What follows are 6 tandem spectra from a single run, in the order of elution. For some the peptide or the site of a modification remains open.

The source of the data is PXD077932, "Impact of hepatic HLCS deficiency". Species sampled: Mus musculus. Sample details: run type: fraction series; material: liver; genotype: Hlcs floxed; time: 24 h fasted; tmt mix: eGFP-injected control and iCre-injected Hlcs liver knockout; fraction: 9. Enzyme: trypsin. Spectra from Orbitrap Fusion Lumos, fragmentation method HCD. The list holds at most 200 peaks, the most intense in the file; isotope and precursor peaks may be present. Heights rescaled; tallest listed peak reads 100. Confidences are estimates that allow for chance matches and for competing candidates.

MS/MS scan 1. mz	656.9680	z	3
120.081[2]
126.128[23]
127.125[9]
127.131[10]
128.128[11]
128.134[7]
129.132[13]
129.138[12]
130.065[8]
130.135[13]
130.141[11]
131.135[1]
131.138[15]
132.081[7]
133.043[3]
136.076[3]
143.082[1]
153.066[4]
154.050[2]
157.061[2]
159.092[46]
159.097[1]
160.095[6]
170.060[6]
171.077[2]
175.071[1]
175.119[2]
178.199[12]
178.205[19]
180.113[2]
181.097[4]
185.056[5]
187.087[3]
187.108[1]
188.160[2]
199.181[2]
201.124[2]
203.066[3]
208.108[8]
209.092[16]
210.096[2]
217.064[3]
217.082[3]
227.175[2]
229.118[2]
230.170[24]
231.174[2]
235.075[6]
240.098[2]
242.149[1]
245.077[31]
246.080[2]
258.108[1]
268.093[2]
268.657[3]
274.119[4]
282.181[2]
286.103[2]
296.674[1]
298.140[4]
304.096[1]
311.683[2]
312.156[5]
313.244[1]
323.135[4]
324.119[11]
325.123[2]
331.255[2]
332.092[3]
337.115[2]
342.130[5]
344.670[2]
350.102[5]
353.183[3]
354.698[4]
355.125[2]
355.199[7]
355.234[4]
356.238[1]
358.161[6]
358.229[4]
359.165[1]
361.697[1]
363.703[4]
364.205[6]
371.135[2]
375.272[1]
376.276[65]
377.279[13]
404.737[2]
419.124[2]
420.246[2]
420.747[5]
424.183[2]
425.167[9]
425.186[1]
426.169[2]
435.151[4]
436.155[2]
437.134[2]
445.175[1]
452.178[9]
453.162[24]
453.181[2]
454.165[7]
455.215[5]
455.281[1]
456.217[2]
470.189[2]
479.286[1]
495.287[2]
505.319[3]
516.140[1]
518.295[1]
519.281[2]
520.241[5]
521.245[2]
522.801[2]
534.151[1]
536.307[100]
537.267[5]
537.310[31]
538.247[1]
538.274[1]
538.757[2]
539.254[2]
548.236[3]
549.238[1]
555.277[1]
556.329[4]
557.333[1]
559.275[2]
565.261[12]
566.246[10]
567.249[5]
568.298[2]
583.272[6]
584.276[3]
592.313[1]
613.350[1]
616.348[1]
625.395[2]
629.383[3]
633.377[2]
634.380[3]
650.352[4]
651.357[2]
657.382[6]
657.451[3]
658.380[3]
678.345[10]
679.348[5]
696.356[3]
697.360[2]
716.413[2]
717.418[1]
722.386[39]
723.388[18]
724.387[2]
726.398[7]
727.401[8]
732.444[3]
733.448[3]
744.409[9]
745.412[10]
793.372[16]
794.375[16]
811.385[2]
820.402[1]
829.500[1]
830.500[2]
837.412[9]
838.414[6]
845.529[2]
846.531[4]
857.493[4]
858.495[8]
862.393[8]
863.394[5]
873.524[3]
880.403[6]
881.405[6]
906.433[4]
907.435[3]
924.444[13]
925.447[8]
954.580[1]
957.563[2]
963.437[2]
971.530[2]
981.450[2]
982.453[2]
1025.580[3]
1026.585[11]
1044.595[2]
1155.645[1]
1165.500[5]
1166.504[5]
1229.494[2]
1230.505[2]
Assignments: 376.276: y1 +K[TMT6plex], 536.307: y2 +C[Carbamidomethyl], 268.657: y2 2+, 722.386: y3 +W, 361.697: y3 2+, 837.412: y4 +D, 924.444: y5 +S, 470.189: b4, 583.272: b5 +L, 696.356: b6 +L, 811.385: b7 +D, 518.295: y2-H2O, 519.281: y2-NH3, 353.183: y3-NH3 2+, 906.433: y5-H2O, 208.108: b2-H2O, 209.092: b2-NH3, 323.135: b3-H2O, 324.119: b3-NH3, 452.178: b4-H2O, 453.162: b4-NH3, 565.261: b5-H2O, 566.246: b5-NH3, 678.345: b6-H2O, 793.372: b7-H2O, 880.403: b8-H2O, 981.450: b9-CH4SO, 1229.494: b11-H2O, 555.277: a5, 175.071: DS-CO internal, 185.056: DS-H2O internal, 199.181: LL-CO internal, 201.124: LD-CO internal, 203.066: DS internal, 217.064: SM[Oxidation]-H2O internal, 217.082: DE-CO internal, 227.175: LL internal, 229.118: LD internal, 235.075: SM[Oxidation] internal, 245.077: DE internal, 332.092: DSM[Oxidation]-H2O internal, 342.130: PDE internal, 350.102: DSM[Oxidation] internal, 358.161: DEL internal, 437.134: DSM[Oxidation]S internal, 455.215: PDEL internal, 568.298: PDELL internal, 133.043: C(cam) immonium, 159.092: W immonium, 230.170: tag ion, 126.128: reporter ion, 127.125: reporter ion, 127.131: reporter ion, 128.128: reporter ion, 128.134: reporter ion, 129.132: reporter ion, 129.138: reporter ion, 130.135: reporter ion, 130.141: reporter ion, 131.135: reporter ion, 131.138: reporter ion, 160.095: W immonium isotope, 210.096: b2-NH3 isotope, 231.174: tag ion isotope, 246.080: DE internal isotope, 325.123: b3-NH3 isotope, 359.165: DEL internal isotope, 377.279: y1 isotope, 453.181: b4-H2O isotope, 454.165: b4-NH3 isotope, 456.217: PDEL internal isotope, 537.310: y2 isotope, 567.249: b5-NH3 isotope, 584.276: b5 isotope, 679.348: b6-H2O isotope, 697.360: b6 isotope, 723.388: y3 isotope, 724.387: y3 2nd isotope, 794.375: b7-H2O isotope, 838.414: y4 isotope, 881.405: b8-H2O isotope, 907.435: y5-H2O isotope, 925.447: y5 isotope, 982.453: b9-CH4SO isotope, 1230.505: b11-H2O isotope
Putative peptide: QPDELLDSM[Oxidation]SDWC[Carbamidomethyl]K[TMT6plex] (99%)
Bonds covered: 9 of 13

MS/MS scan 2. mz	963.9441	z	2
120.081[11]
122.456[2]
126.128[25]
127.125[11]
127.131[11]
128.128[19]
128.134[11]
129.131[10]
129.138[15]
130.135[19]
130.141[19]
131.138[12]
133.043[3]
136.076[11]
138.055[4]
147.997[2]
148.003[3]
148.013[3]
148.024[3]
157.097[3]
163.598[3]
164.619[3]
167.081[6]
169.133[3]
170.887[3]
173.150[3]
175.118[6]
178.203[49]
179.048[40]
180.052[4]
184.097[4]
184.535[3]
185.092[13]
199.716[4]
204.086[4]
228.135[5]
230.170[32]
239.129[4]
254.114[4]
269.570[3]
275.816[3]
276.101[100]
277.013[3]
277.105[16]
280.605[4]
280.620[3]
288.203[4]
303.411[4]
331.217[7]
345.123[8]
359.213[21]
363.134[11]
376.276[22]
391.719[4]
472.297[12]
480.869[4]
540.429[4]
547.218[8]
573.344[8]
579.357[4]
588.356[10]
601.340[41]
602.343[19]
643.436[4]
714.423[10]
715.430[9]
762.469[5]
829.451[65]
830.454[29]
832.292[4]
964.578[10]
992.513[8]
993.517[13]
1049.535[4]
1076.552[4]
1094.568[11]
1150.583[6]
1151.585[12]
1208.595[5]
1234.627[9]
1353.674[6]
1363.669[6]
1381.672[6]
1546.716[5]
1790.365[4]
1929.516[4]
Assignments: 179.048: y1 +C[Carbamidomethyl], 276.101: y2 +P, 363.134: y3 +S, 547.218: y5 +PS, 359.213: b1 +[TMT6plex]-E, 472.297: b2 +I, 601.340: b3 +E, 714.423: b4 +I, 829.451: b5 +D, 992.513: b6 +Y, 1150.583: b8 +TG, 345.123: y3-H2O, 331.217: a1, 573.344: a3, 157.097: PS-CO internal, 167.081: PS-H2O internal, 185.092: PS internal, 133.043: C(cam) immonium, 136.076: Y immonium, 230.170: tag ion, 126.128: reporter ion, 127.125: reporter ion, 127.131: reporter ion, 128.128: reporter ion, 128.134: reporter ion, 129.131: reporter ion, 129.138: reporter ion, 130.135: reporter ion, 130.141: reporter ion, 131.138: reporter ion, 180.052: y1 isotope, 277.105: y2 isotope, 602.343: b3 isotope, 830.454: b5 isotope
Putative peptide: [TMT6plex]-EIEIDYTGTEPSSPC[Carbamidomethyl] (98%)
Bonds covered: 11 of 14; Specificity: one end was not made by the enzyme

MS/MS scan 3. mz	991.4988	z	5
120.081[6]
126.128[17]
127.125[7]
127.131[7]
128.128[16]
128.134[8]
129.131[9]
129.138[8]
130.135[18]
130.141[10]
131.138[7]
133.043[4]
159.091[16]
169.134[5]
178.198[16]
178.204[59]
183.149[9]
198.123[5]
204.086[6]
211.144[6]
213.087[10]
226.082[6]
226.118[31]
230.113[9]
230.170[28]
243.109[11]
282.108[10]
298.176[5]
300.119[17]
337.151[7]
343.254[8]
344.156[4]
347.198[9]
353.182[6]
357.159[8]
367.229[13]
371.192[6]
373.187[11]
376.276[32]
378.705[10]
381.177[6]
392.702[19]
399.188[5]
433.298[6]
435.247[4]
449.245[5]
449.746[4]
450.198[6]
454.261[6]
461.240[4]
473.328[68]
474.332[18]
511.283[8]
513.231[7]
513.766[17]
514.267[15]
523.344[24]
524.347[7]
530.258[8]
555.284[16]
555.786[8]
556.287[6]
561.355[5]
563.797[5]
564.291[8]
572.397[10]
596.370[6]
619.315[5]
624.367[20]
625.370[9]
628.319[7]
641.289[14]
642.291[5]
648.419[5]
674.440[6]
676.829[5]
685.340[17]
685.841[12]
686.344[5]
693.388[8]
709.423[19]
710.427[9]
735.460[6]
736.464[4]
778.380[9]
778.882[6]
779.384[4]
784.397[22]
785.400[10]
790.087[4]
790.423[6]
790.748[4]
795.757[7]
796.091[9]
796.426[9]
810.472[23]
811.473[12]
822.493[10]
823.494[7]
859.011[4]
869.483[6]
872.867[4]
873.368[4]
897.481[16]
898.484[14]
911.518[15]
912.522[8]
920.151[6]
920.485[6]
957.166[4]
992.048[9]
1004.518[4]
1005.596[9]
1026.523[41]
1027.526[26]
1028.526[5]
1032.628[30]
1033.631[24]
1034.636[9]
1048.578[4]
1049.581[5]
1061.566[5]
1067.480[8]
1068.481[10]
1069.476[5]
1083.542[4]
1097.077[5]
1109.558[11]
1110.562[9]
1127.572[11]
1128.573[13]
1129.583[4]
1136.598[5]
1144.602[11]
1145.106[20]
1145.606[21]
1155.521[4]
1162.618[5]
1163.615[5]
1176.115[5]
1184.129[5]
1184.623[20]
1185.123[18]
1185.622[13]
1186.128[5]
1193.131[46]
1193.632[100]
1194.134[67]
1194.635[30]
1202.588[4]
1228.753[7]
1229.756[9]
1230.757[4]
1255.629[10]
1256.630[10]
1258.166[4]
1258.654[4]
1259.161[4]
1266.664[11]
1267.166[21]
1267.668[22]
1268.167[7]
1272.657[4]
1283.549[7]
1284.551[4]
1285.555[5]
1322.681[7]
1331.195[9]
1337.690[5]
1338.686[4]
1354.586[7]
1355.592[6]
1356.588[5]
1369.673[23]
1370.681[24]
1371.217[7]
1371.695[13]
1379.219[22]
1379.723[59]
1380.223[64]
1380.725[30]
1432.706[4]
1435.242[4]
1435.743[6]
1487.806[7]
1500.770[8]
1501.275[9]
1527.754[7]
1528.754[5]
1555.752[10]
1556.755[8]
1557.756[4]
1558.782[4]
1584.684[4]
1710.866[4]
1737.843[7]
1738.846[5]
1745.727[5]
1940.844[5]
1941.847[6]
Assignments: 376.276: y1 +K[TMT6plex], 523.344: y2 +F, 709.423: y3 +W, 810.472: y4 +T, 911.518: y5 +T, 1048.578: y6 +H, 1162.618: y7 +N, 1737.843: y12, 1144.602: y17 2+, 1193.131: y18 2+ +P, 795.757: y18 3+, 1266.664: y19 2+ +F, 1379.219: y21 2+ +PQ, 367.229: b1 +[TMT6plex]-H, 454.261: b2 +S, 511.283: b3 +G, 624.367: b4 +L, 784.397: b5 +C[Carbamidomethyl], 392.702: b5 2+, 897.481: b6 +L, 449.245: b6 2+, 1026.523: b7 +E, 513.766: b7 2+, 1127.572: b8 +T, 564.291: b8 2+, 1255.629: b9 +Q, 628.319: b9 2+, 1369.673: b10 +N, 685.340: b10 2+, 1555.752: b11 +W, 778.380: b11 2+, 1184.129: y18-H2O 2+, 1184.623: y18-NH3 2+, 1109.558: b8-H2O, 555.284: b8-H2O 2+, 619.315: b9-H2O 2+, 676.829: b10-NH3 2+, 596.370: a4, 869.483: a6, 1527.754: a11, 198.123: QP-CO internal, 213.087: PD internal, 226.118: QP internal, 230.113: TQ internal, 243.109: QN internal, 282.108: PDS-H2O internal, 300.119: PDS internal, 344.156: TQN internal, 373.187: PQF internal, 399.188: PDSV internal, 513.231: PDSVN internal, 641.289: PDSVNQ internal, 648.419: PPALLR internal, 120.081: F immonium, 133.043: C(cam) immonium, 159.091: W immonium, 230.170: tag ion, 126.128: reporter ion, 127.125: reporter ion, 127.131: reporter ion, 128.128: reporter ion, 128.134: reporter ion, 129.131: reporter ion, 129.138: reporter ion, 130.135: reporter ion, 130.141: reporter ion, 131.138: reporter ion, 449.746: b6 2+ isotope, 514.267: b7 2+ isotope, 524.347: y2 isotope, 555.786: b8-H2O 2+ isotope, 556.287: b8-H2O 2+ 2nd isotope, 625.370: b4 isotope, 642.291: PDSVNQ internal isotope, 685.841: b10 2+ isotope, 686.344: b10 2+ 2nd isotope, 710.427: y3 isotope, 778.882: b11 2+ isotope, 779.384: b11 2+ 2nd isotope, 785.400: b5 isotope, 796.091: y18 3+ isotope, 796.426: y18 3+ 2nd isotope, 811.473: y4 isotope, 898.484: b6 isotope, 912.522: y5 isotope, 1027.526: b7 isotope, 1028.526: b7 2nd isotope, 1049.581: y6 isotope, 1110.562: b8-H2O isotope, 1128.573: b8 isotope, 1129.583: b8 2nd isotope, 1145.106: y17 2+ isotope, 1145.606: y17 2+ 2nd isotope, 1163.615: y7 isotope, 1185.123: y18-NH3 2+ isotope, 1185.622: y18-NH3 2+ 2nd isotope, 1186.128: y18-NH3 2+ 3rd isotope, 1193.632: y18 2+ isotope, 1194.134: y18 2+ 2nd isotope, 1194.635: y18 2+ 3rd isotope, 1256.630: b9 isotope, 1267.166: y19 2+ isotope, 1267.668: y19 2+ 2nd isotope, 1268.167: y19 2+ 3rd isotope, 1370.681: b10 isotope, 1371.695: b10 2nd isotope, 1379.723: y21 2+ isotope, 1380.223: y21 2+ 2nd isotope, 1380.725: y21 2+ 3rd isotope, 1528.754: a11 isotope, 1556.755: b11 isotope, 1557.756: b11 2nd isotope, 1738.846: y12 isotope
Putative peptide: [TMT6plex]-HSGLC[Carbamidomethyl]LETQNWPDSVNQPQFPPALLRPGEEYNHTTWFK[TMT6plex] via the M+1 peak (95%)
Bonds covered: 23 of 37

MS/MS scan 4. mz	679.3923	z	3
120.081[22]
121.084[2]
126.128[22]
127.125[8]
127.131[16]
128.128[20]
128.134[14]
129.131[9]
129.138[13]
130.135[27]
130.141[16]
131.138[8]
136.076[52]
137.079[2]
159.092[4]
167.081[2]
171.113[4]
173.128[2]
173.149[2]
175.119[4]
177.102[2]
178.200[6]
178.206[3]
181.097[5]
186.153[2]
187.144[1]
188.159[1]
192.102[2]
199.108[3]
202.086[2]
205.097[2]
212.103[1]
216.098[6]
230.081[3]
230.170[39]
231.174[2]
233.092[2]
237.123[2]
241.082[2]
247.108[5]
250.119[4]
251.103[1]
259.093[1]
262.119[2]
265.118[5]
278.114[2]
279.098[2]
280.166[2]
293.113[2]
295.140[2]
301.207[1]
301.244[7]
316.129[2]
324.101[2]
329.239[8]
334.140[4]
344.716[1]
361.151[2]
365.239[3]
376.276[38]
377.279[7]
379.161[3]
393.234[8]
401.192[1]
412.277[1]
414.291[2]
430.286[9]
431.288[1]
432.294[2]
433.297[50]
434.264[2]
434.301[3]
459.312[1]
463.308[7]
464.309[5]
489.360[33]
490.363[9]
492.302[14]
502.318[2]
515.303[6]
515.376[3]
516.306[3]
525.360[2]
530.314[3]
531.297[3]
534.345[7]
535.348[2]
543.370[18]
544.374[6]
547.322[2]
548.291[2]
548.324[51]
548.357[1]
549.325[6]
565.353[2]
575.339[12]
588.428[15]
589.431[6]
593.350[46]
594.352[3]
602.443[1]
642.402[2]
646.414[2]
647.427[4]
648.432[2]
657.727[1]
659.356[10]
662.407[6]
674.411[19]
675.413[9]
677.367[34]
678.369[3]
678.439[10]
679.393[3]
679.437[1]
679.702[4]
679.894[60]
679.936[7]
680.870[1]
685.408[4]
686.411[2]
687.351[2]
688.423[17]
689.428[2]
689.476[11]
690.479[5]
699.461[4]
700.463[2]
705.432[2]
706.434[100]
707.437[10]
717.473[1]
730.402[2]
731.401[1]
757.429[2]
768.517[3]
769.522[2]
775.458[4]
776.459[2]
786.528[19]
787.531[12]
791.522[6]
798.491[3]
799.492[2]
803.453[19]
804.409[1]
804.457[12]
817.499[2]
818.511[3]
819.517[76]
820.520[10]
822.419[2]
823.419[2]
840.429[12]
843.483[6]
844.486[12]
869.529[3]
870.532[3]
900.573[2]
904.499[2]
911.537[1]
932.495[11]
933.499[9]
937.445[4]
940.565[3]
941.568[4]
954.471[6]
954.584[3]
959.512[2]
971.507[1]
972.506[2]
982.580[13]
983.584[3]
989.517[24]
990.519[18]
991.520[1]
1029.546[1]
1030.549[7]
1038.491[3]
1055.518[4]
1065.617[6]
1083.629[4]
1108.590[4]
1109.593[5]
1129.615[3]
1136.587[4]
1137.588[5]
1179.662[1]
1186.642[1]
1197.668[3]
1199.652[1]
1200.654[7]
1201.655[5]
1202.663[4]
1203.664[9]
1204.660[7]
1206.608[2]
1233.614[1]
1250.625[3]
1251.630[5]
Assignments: 376.276: y1 +K[TMT6plex], 489.360: y2 +I, 588.428: y3 +V, 689.476: y4 +T, 786.528: y5 +P, 900.573: y6 +N, 329.239: b1 +[TMT6plex]-V, 430.286: b2 +T, 543.370: b3 +L, 674.411: b4 +M, 803.453: b5 +E, 932.495: b6 +E, 989.517: b7 +G, 1136.587: b8 +F, 1250.625: b9 +N, 768.517: y5-H2O, 412.277: b2-H2O, 525.360: b3-H2O, 971.507: b7-H2O, 301.244: a1, 515.376: a3, 646.414: a4, 775.458: a5, 904.499: a6, 1108.590: a8, 679.393: p 3+, 316.129: EGF-H2O internal, 334.140: EGF internal, 120.081: F immonium, 230.170: tag ion, 126.128: reporter ion, 127.125: reporter ion, 127.131: reporter ion, 128.128: reporter ion, 128.134: reporter ion, 129.131: reporter ion, 129.138: reporter ion, 130.135: reporter ion, 130.141: reporter ion, 131.138: reporter ion, 121.084: F immonium isotope, 231.174: tag ion isotope, 377.279: y1 isotope, 431.288: b2 isotope, 490.363: y2 isotope, 544.374: b3 isotope, 589.431: y3 isotope, 675.413: b4 isotope, 690.479: y4 isotope, 769.522: y5-H2O isotope, 776.459: a5 isotope, 787.531: y5 isotope, 804.457: b5 isotope, 933.499: b6 isotope, 990.519: b7 isotope, 991.520: b7 2nd isotope, 1109.593: a8 isotope, 1137.588: b8 isotope, 1251.630: b9 isotope
Putative peptide: [TMT6plex]-VTLMEEGFNPTVIK[TMT6plex] (90%)
Bonds covered: 13 of 13

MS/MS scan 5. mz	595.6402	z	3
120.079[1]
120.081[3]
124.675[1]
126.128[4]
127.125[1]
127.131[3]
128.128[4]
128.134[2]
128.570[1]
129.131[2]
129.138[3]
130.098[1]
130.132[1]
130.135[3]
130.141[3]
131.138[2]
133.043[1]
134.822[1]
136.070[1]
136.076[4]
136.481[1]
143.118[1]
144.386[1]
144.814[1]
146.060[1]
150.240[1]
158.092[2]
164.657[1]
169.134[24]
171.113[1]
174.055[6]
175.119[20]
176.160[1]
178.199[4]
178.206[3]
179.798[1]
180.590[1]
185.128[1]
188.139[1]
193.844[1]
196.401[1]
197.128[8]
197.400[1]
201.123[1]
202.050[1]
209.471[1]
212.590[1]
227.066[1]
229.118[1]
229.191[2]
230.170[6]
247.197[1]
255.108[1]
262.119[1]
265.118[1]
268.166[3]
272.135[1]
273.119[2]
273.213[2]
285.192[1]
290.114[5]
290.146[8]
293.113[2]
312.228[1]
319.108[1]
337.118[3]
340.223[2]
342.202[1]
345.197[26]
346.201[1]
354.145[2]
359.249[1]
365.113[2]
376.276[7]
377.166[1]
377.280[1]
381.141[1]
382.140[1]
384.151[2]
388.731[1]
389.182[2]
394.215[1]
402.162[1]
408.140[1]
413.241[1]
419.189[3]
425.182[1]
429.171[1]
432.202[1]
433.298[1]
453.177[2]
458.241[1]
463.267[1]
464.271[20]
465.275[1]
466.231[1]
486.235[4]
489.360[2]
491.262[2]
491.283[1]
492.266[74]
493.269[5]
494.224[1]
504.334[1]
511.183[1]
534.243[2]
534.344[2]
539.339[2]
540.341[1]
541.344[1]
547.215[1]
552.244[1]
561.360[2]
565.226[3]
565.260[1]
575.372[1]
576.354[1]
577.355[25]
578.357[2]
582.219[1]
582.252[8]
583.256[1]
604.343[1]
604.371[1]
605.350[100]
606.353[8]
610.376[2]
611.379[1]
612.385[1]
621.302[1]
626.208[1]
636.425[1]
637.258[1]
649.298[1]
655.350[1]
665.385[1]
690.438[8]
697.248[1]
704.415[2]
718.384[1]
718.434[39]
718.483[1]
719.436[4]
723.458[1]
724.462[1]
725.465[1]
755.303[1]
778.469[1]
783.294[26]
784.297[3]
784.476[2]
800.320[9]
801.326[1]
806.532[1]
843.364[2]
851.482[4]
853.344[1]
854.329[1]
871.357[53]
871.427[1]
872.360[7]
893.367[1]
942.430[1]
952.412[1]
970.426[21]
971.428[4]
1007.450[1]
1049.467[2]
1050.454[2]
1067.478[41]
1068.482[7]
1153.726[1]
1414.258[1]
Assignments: 175.119: y1 +R, 290.146: y2 +D, 419.189: y3 +E, 582.252: y4 +Y, 800.320: y5 +W[Dioxidation], 871.357: y6 +A, 970.426: y7 +V, 1067.478: y8 +P, 534.243: y8 2+, 345.197: b1 +[TMT6plex]-D, 492.266: b2 +F, 605.350: b3 +L, 718.434: b4 +I, 158.092: y1-NH3, 272.135: y2-H2O, 273.119: y2-NH3, 402.162: y3-NH3, 565.226: y4-NH3, 783.294: y5-NH3, 853.344: y6-H2O, 854.329: y6-NH3, 952.412: y7-H2O, 1049.467: y8-H2O, 1050.454: y8-NH3, 464.271: a2, 577.355: a3, 690.438: a4, 143.118: VA-CO internal, 169.134: PV-CO internal, 171.113: VA internal, 197.128: PV internal, 262.119: AW[Dioxidation]-CO internal, 265.118: YE-CO internal, 268.166: PVA internal, 290.114: AW[Dioxidation] internal, 293.113: YE internal, 354.145: W[Dioxidation]Y-CO internal, 382.140: W[Dioxidation]Y internal, 389.182: VAW[Dioxidation] internal, 408.140: YED internal, 453.177: AW[Dioxidation]Y internal, 486.235: PVAW[Dioxidation] internal, 511.183: W[Dioxidation]YE internal, 552.244: VAW[Dioxidation]Y internal, 582.219: AW[Dioxidation]YE internal, 626.208: W[Dioxidation]YED internal, 649.298: PVAW[Dioxidation]Y internal, 120.081: F immonium, 136.076: Y immonium, 230.170: tag ion, 126.128: reporter ion, 127.125: reporter ion, 127.131: reporter ion, 128.128: reporter ion, 128.134: reporter ion, 129.131: reporter ion, 129.138: reporter ion, 130.132: reporter ion, 130.135: reporter ion, 130.141: reporter ion, 131.138: reporter ion, 346.201: b1 isotope, 465.275: a2 isotope, 493.269: b2 isotope, 578.357: a3 isotope, 583.256: y4 isotope, 606.353: b3 isotope, 719.436: b4 isotope, 784.297: y5-NH3 isotope, 801.326: y5 isotope, 872.360: y6 isotope, 971.428: y7 isotope, 1068.482: y8 isotope
Putative peptide: [TMT6plex]-DFLIPVAW[Dioxidation]YEDR (90%)
Bonds covered: 11 of 11

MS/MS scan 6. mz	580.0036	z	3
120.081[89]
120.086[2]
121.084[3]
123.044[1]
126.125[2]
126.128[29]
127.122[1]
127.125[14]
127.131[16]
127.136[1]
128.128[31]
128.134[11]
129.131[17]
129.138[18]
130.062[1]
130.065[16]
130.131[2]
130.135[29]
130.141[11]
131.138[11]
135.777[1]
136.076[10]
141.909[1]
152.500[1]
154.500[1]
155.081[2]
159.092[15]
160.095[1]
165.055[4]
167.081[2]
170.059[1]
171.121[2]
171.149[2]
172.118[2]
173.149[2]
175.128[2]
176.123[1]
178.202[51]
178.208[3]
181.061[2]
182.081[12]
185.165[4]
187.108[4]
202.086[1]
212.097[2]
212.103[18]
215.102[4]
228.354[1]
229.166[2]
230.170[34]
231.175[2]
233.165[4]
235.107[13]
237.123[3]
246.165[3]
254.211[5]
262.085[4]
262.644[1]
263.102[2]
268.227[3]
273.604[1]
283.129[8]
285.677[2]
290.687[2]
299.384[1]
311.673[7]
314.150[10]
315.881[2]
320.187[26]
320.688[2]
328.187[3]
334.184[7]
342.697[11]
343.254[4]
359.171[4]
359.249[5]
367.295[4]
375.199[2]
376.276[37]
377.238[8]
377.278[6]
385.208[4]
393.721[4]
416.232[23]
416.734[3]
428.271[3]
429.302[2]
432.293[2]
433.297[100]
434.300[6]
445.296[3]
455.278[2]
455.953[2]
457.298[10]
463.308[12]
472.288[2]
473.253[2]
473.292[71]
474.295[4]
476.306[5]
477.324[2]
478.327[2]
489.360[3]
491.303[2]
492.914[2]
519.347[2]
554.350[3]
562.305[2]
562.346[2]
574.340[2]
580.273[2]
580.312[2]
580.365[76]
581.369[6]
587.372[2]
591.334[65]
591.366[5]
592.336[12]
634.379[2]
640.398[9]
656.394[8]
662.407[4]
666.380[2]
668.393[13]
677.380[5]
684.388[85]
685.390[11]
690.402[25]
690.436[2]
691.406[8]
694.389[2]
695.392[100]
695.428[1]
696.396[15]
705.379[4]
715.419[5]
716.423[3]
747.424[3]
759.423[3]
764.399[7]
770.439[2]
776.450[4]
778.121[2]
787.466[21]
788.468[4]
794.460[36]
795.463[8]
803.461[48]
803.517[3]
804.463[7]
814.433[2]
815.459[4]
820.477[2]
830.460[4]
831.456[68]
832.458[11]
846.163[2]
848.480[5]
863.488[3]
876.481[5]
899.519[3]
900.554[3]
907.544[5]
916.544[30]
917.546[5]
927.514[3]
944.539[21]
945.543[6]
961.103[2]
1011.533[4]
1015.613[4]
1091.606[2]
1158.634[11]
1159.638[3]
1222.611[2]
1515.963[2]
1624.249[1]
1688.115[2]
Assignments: 376.276: y1 +K[TMT6plex], 433.297: y2 +G, 290.687: y3 2+ +F, 695.392: y4 +D, 794.460: y5 +V, 907.544: y6 +L, 343.254: b1 +[TMT6plex]-L, 457.298: b2 +N, 684.388: b4 +P[Oxidation]N, 831.456: b5 +F, 944.539: b6 +L, 1158.634: b8 +VD, 359.249: y1-NH3, 677.380: y4-H2O, 776.450: y5-H2O, 666.380: b4-H2O, 814.433: b5-NH3, 927.514: b6-NH3, 429.302: a2, 656.394: a4, 803.461: a5, 916.544: a6, 187.108: VD-CO internal, 215.102: VD internal, 235.107: DF-CO internal, 263.102: DF internal, 328.187: LVD internal, 120.081: F immonium, 230.170: tag ion, 126.125: reporter ion, 126.128: reporter ion, 127.122: reporter ion, 127.125: reporter ion, 127.131: reporter ion, 127.136: reporter ion, 128.128: reporter ion, 128.134: reporter ion, 129.131: reporter ion, 129.138: reporter ion, 130.131: reporter ion, 130.135: reporter ion, 130.141: reporter ion, 131.138: reporter ion, 121.084: F immonium isotope, 231.175: tag ion isotope, 377.278: y1 isotope, 434.300: y2 isotope, 685.390: b4 isotope, 696.396: y4 isotope, 795.463: y5 isotope, 804.463: a5 isotope, 832.458: b5 isotope, 917.546: a6 isotope, 945.543: b6 isotope, 1159.638: b8 isotope
Putative peptide: [TMT6plex]-LNP[Oxidation]NFLVDFGK[TMT6plex] (50%)